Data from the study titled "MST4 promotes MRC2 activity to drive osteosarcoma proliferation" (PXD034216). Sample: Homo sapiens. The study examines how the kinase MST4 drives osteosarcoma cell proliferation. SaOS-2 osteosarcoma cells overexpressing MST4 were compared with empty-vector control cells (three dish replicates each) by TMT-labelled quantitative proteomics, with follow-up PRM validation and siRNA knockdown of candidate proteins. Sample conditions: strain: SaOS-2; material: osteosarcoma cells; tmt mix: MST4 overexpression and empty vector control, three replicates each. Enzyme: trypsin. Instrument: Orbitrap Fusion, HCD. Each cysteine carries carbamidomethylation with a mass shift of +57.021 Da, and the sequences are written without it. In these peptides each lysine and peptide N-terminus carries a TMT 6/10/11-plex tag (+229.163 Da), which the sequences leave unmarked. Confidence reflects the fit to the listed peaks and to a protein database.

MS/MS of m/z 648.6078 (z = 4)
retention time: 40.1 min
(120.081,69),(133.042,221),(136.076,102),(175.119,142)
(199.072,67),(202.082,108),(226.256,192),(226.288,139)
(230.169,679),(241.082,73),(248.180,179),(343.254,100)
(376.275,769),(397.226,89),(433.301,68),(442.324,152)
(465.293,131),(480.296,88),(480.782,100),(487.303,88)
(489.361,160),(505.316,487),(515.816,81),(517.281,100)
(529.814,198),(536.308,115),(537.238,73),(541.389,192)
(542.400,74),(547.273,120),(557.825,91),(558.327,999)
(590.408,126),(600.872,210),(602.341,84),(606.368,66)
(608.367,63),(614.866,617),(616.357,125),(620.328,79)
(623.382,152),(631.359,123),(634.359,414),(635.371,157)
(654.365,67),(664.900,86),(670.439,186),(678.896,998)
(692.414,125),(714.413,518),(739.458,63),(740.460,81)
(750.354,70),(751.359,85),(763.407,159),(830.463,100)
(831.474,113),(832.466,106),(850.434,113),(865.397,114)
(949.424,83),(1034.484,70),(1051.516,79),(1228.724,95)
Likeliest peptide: KEVNEGIQALSNSEEEK
ID confidence: high, 99%
Runners-up: n/a
Modified residues: only the fixed ones; Formula: C102[13C]12H190N25[15N]3O39; Calculated mass: 2590.4059 Da; Precursor error: -1.5 ppm; Bond coverage: 12 of 16; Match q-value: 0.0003; Source protein: Formin-binding protein 4 (FNBP4, Q8N3X1); Measured neutral mass: 2590.402 Da; Stretches of unproven order: K1-N4, S11-N12
Peak assignments: internal-SN at 202.08; cleaved tag at 230.17; y1 at 376.28; b4 2+ at 465.29; y2-H2O at 487.30; y2 at 505.32; b5 2+ at 529.81; b6 2+ at 558.33; b7 2+ at 614.87; y3-H2O at 616.36; y3 at 634.36; b8 2+ at 678.90; b9 2+ at 714.41; y4 at 763.41; y5 at 850.43; y7-NH3 at 1034.48; y7 at 1051.52; b7 at 1228.72